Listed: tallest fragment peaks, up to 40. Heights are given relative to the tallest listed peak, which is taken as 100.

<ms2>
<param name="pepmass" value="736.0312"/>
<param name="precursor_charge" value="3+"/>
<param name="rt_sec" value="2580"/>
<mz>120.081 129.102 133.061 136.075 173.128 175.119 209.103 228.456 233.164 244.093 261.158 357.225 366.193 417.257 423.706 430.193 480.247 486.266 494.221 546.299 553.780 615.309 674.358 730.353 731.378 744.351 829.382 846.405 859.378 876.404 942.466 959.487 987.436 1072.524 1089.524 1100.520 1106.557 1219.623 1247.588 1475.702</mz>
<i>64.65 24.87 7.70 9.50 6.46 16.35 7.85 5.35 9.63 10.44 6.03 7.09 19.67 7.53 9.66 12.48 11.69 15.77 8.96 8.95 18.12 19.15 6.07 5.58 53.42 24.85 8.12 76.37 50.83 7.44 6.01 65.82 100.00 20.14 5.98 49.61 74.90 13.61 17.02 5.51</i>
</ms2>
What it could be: {"RTVEEEDQIFLDGQENKR": "99%"}
Modifications: none
Formula: C92H148N28O35
Precursor error: +2.5 ppm
Cleavages seen: 14 of 17
Stretches of unproven order: R1-V3, N16-K17
Matched peaks: {"120.081": "F immonium", "175.119": "y1", "233.164": "IF-28 internal", "244.093": "DQ internal", "261.158": "IF internal", "357.225": "b3", "366.193": "y6^2+", "417.257": "y3", "423.706": "y7^2+", "430.193": "b7^2+", "480.247": "y8^2+", "486.266": "b4", "494.221": "b8^2+", "546.299": "y4", "553.780": "y9^2+", "615.309": "b5", "674.358": "y5", "730.353": "parent-17^3+", "731.378": "y6", "744.351": "b6", "829.382": "y7-17", "846.405": "y7", "859.378": "b7", "942.466": "y8-17", "959.487": "y8", "987.436": "b8", "1072.524": "a9", "1089.524": "y9-17", "1100.520": "b9", "1106.557": "y9", "1247.588": "b10", "1475.702": "b12"}

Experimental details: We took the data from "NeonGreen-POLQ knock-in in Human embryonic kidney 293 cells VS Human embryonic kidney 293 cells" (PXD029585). Source organism: Homo sapiens. Sample conditions: strain: HEK-293T; material: nuclear extract; extract: mNeonGreen-Trap immunoprecipitation. Digestion enzyme: trypsin. Instrument and fragmentation method: Orbitrap Exploris 480, HCD.